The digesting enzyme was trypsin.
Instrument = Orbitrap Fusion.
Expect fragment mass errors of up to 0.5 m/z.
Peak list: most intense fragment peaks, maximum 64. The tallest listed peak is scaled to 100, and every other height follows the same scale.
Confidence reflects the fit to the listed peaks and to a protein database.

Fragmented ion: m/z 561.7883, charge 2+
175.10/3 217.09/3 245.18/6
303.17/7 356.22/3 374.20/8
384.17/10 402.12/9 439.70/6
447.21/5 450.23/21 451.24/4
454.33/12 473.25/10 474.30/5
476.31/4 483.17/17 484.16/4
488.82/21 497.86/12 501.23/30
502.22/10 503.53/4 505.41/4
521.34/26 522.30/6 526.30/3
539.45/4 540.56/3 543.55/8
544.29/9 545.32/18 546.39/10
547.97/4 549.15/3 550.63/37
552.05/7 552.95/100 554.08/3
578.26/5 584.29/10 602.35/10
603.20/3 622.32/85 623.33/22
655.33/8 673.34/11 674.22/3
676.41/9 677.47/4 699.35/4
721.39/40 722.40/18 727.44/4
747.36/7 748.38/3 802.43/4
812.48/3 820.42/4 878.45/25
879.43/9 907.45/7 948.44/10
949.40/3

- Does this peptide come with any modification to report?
  No, none.

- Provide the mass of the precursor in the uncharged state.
  1121.562 Da, from (m/z − 1.00728) × 2.

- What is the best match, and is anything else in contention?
  AGSWVTAFQR (99%)

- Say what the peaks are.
  y1 (175.10), y2 (303.17), a4 (374.20), b4-18 (384.17), b4 (402.12), y3 (450.23), y3 iso1 (451.24), y7(2+) (454.33), a5 (473.25), b5-18 (483.17), b5-18 iso1 (484.16), y8-18(2+) (488.82), y8(2+) (497.86), b5 (501.23), b5 iso1 (502.22), y4 (521.34), y4 iso1 (522.30), y9(2+) (526.30), parent-18(2+) (552.95), b6-18 (584.29), b6 (602.35), b6 iso1 (603.20), y5 (622.32), y5 iso1 (623.33), b7-18 (655.33), b7 (673.34), b7 iso1 (674.22), y6 (721.39), y6 iso1 (722.40), b8-18 (802.43), b8 (820.42), y7 (907.45), b9 (948.44), b9 iso1 (949.40)

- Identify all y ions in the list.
  y1, y2, y3, y4, y5, y6, y7, y8 and y9.

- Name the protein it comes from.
  NAD(P)-binding domain-containing protein (KP509_10G087800, A0A8T2U710), residues 106 to 115.